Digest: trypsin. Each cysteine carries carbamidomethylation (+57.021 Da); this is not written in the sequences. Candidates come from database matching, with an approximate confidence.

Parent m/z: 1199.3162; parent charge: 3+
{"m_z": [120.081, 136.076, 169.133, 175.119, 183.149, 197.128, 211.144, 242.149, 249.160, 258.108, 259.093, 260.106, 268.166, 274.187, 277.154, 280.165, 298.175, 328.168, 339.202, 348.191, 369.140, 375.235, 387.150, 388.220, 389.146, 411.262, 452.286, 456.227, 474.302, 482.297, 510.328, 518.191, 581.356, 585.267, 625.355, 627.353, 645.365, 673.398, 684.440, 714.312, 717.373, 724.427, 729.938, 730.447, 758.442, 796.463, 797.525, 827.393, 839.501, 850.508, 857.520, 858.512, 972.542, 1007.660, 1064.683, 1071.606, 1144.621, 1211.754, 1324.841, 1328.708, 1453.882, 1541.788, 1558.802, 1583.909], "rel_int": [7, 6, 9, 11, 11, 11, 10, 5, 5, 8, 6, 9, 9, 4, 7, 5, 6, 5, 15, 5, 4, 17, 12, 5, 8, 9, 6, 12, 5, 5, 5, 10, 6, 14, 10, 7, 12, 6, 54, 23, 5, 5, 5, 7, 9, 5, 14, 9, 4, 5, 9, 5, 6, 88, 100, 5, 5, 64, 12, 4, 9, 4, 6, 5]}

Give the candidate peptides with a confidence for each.
  YIAPTVLVDVQETEPVMQEEIFGPILPLVTVR (confidence 0.99)

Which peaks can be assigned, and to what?
1064.683 is y10+; 1007.660 is y9+; 1211.754 is y11+; 684.440 is y6+; 714.312 is int. PVMQEE; 375.235 is y3+; 797.525 is y7+; 585.267 is int. PVMQE; 645.365 is b6+; 456.227 is int. PVMQ; 1324.841 is y12+; 387.150 is int. QEE; 175.119 is y1+; 183.149 is int. PI-CO; 197.128 is int. PV; 518.191 is int. MQEE; 211.144 is int. PI; 625.355 is int. PTVLVD; 1453.882 is y13+; 169.133 is int. PV-CO; 268.166 is int. GPI; 260.106 is int. MQ; 857.520 is b8+; 411.262 is int. PTVL; 758.442 is b7+; 389.146 is int. MQE; 258.108 is int. QE; 627.353 is b6-H2O+; 730.447 is a7+; 277.154 is b2+; 120.081 is immonium F; 1558.802 is b14+; 972.542 is b9+; 136.076 is immonium Y; 259.093 is int. EE; 298.175 is int. PTV; 348.191 is b3+; 1071.606 is b10+; 249.160 is a2+; 510.328 is int. PTVLV; 474.302 is y4+; 328.168 is int. PVM; 280.165 is int. PTV-H2O; 369.140 is int. QEE-H2O; 1328.708 is b12+; 1541.788 is b14-NH3+; 839.501 is b8-H2O+; 274.187 is y2+

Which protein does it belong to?
Aldehyde dehydrogenase family 3 member B2 (Aldh3b2, E9Q3E1), residues 328 to 359; number of other genes with the same peptide: 2.

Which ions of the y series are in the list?
y1, y2, y3, y4, y6, y7, y9, y10, y11, y12 and y13.

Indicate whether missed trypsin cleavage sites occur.
None.